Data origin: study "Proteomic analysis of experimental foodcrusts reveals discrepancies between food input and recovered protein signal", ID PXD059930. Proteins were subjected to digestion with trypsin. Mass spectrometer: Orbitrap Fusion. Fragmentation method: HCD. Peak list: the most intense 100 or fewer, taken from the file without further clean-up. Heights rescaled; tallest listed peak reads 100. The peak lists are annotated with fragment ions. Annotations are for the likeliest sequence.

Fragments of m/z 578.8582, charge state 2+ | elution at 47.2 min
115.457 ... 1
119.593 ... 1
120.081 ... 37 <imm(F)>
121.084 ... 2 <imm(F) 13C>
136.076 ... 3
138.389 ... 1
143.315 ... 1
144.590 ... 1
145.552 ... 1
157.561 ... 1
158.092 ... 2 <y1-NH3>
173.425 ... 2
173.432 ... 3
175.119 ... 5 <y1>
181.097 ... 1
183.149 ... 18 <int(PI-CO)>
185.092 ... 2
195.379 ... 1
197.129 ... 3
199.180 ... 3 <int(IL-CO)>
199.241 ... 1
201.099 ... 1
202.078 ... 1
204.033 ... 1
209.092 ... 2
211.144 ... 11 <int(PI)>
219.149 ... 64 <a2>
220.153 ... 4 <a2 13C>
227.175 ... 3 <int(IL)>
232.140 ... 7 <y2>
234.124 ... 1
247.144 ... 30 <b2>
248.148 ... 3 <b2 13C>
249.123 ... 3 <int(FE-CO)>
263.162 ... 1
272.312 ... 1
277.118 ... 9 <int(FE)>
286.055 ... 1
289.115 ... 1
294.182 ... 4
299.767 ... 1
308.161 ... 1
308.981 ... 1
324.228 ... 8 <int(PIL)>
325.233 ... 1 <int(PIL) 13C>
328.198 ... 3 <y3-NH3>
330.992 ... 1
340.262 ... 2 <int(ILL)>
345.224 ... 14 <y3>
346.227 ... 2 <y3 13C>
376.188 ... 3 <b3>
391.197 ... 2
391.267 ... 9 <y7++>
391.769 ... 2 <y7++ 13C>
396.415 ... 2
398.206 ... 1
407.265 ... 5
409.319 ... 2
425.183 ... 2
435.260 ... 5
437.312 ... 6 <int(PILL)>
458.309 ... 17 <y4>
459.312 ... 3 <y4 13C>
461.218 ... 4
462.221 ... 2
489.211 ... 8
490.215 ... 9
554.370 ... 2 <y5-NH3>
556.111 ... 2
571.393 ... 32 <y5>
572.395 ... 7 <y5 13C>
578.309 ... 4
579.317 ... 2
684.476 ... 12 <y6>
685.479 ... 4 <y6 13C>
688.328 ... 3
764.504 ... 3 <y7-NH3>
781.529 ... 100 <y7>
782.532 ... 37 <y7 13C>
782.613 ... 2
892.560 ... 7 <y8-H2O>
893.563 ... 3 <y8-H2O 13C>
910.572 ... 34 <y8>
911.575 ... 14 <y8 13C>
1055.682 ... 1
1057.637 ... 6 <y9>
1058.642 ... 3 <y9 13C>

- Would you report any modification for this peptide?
  No modification to report.

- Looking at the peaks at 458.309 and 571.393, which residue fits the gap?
  A gap of 113.084 fits leucine or isoleucine (L/I), residue mass 113.084.

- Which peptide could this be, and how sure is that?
  - VFEPILLLGR (firm)